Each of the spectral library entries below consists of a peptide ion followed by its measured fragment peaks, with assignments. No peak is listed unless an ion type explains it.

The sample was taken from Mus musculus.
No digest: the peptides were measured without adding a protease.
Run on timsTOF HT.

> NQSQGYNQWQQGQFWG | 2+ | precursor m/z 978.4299
243.105 ... 28 (b2)
262.115 ... 100 (y2)
409.188 ... 64 (y3)
440.183 ... 42 (b4-H2O)
458.201 ... 54 (b4)
678.291 ... 31 (b6)
722.324 ... 65 (y6)
850.381 ... 38 (y7)
920.375 ... 42 (b8)
1234.501 ... 27 (b10)
Confidence: 0.99